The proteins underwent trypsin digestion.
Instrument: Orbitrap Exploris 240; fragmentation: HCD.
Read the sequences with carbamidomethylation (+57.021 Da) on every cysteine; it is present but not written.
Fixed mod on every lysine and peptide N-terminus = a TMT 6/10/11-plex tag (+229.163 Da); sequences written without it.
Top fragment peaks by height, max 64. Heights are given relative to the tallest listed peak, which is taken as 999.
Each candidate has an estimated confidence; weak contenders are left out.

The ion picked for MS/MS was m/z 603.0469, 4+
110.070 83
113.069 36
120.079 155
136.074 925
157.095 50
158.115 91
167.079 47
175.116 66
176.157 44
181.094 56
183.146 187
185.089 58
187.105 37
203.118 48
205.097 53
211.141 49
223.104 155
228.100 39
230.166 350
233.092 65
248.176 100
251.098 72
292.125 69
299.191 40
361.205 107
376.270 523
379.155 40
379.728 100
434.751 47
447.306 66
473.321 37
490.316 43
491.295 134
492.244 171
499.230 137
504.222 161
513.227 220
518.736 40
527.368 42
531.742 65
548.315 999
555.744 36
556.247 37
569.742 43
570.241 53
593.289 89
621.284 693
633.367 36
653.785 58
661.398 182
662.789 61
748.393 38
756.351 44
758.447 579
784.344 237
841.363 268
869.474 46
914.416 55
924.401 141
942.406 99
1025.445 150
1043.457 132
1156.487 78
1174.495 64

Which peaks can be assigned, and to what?
376.270  y1
491.295  y2
548.315  y3
661.398  y4
758.447  y5
379.728  y5^2+
361.205  b1
492.244  b2
621.284  b3
784.344  b4
841.363  b5
942.406  b6
1043.457  b7
1174.495  b8
869.474  y6-NH3
434.751  y6-H2O^2+
924.401  b6-H2O
1025.445  b7-H2O
1156.487  b8-H2O
593.289  a3
756.351  a4
914.416  a6
183.146  internal-PL-CO
187.105  internal-VS
205.097  internal-TM-CO
211.141  internal-PL
223.104  internal-SY-CO
233.092  internal-TM
251.098  internal-SY
292.125  internal-YQ
379.155  internal-SYQ
136.074  immonium Y
230.166  whole tag

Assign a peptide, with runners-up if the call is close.
#1 MMEYGTTMVSYQPLGDK | 0.99

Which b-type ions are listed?
b1, b2, b3, b4, b5, b6, b7 and b8.

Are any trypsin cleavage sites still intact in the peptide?
Missed cleavages: none.